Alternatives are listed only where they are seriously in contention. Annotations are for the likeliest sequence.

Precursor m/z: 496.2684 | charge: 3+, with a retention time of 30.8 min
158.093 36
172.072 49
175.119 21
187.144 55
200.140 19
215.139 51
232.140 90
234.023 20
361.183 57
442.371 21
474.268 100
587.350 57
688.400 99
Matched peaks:
| m/z | ion |
|---|---|
| 158.093 | y1-NH3 |
| 172.072 | b2 |
| 175.119 | y1 |
| 187.144 | int(LT-CO) |
| 215.139 | int(LT) |
| 232.140 | y2 |
| 361.183 | y3 |
| 474.268 | y4 |
| 587.350 | y5 |
| 688.400 | y6 |
Best hit: GNTGENLLTLLEGR
Estimated confidence: secure
Mods: none
Elemental formula: C62H107N19O23
Monoisotopic mass: 1485.7787 Da
Mass error: +3.1 ppm
Bond coverage: 7 of 13
Precursor neutral mass: 1485.783 Da
Order not shown by the fragments: G1-N2, T3-L8

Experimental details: Digestion was done with trypsin. The spectra were recorded on Q Exactive.